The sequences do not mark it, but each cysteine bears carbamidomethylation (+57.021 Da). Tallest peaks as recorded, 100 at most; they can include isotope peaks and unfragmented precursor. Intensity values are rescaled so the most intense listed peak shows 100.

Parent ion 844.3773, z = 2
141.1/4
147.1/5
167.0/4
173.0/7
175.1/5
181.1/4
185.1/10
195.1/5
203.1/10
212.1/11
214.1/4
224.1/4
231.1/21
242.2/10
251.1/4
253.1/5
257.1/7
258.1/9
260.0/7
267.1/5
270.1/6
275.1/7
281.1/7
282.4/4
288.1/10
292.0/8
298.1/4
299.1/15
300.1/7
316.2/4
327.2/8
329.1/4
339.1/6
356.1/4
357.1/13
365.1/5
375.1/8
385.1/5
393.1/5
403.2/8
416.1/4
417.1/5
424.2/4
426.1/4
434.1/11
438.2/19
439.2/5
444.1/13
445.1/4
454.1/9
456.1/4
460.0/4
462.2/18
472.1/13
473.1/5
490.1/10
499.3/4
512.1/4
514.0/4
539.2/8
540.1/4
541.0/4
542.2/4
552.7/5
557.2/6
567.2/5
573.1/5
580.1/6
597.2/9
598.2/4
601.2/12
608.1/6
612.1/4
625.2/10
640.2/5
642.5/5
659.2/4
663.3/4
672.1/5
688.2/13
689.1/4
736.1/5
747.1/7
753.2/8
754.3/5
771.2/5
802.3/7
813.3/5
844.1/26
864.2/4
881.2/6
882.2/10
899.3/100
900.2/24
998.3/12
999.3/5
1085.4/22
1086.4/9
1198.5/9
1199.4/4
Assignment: DDGN(deam)SISVPNSYYQK (prob. 99%)
Monoisotopic mass: 1686.7373 Da | Precursor mass error: +1.6 ppm | Bond coverage: 13 of 14 | Neutral mass: 1686.740 Da | Order not fixed by the main ion series: none
Peak annotations: 899.3 is y7 | 900.2 is y7 iso1 | 1085.4 is y9 | 231.1 is b2 | 438.2 is y3 | 472.1 is b5-H2O | 688.2 is y5 | 998.3 is y8 | 601.2 is y4 | 203.1 is a2 | 288.1 is b3 | 490.1 is b5 | 1198.5 is y10 | 258.1 is y2-NH3 | 1086.4 is y9 iso1 | 403.2 is b4 | 375.1 is a4 | 275.1 is y2 | 802.3 is y6 | 260.0 is a3 | 257.1 is y2-H2O | 881.2 is y7-H2O | 147.1 is y1 | 672.1 is b7-H2O | 999.3 is y8 iso1 | 771.2 is b8-H2O | 439.2 is y3 iso1 | 1199.4 is y10 iso1 | 689.1 is y5 iso1

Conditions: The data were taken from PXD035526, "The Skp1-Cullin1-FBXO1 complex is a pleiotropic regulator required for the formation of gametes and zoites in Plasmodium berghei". In terms of species, the sample is from Plasmodium berghei anka. Conditions of this sample: strain: ANKA; extract: anti-HA co-immunoprecipitation. Fragment m/z values are accurate only to about 0.5.